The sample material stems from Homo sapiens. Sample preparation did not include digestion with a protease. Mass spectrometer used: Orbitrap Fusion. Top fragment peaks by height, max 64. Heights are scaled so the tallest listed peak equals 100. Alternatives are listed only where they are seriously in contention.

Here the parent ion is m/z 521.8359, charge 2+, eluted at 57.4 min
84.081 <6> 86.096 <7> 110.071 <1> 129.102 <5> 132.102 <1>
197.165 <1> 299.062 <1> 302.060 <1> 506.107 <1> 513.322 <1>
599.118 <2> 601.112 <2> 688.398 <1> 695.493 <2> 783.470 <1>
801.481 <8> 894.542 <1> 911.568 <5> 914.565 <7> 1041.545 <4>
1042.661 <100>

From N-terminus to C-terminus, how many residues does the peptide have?
Residues: 9.

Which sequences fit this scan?
* KIIRALSEI [0.90]
* KLIISNNKL [0.10]

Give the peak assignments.
K-NH3 immonium 84.081, L/I immonium 86.096, y1 132.102, prec-NH3++ 513.322, y6 688.398, b6 695.493, y7-H2O 783.470, y7 801.481, b8-NH3 894.542, b8 911.568, y8 914.565, prec 1042.661

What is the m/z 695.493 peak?
The peak at m/z 695.493 is b6: the first 6 residues (KIIRAL), charge 1+.

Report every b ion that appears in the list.
b6 and b8.

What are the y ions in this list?
y1, y6, y7 and y8.